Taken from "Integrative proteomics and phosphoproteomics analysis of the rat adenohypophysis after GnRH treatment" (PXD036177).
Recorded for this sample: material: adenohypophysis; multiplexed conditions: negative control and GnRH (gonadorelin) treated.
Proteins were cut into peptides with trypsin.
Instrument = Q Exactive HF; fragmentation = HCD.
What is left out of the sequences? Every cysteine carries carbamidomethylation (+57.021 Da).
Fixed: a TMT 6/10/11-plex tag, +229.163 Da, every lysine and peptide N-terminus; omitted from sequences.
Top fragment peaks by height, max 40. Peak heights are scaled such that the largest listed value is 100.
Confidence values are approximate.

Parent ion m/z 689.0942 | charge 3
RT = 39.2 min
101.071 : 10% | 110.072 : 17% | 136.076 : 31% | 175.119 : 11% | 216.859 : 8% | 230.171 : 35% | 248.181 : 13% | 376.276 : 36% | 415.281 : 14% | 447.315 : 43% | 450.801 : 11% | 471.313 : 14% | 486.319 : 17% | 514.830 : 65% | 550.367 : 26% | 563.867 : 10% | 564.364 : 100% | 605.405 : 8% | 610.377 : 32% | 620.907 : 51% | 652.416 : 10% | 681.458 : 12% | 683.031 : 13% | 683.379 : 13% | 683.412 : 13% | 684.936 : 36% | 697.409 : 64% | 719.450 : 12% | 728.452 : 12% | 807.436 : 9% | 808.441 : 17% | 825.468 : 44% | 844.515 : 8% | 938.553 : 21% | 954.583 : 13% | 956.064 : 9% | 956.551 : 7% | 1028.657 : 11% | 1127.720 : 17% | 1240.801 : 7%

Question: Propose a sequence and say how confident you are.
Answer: {"KIEAAGVIQSYAK": "99%"}

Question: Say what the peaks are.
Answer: {"y1 +K": 376.28, "y2 +A": 447.32, "y3 +Y": 610.38, "y4 +S": 697.41, "y5 +Q": 825.47, "y6 +I": 938.55, "y11^2": 683.38, "b3^2 +KIE": 415.28, "b4^2 +A": 450.80, "b5^2 +A": 486.32, "b6 +G": 1028.66, "b6^2": 514.83, "b7 +V": 1127.72, "b7^2": 564.36, "b8 +I": 1240.80, "b8^2": 620.91, "b9^2 +Q": 684.94, "b10^2 +S": 728.45, "y5-17": 808.44, "b10-18^2": 719.45, "precursor-17^3": 683.41, "imm. Q": 101.07, "imm. Y": 136.08, "cleaved tag": 230.17}

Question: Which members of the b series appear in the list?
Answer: b3, b4, b5, b6, b7, b8, b9 and b10.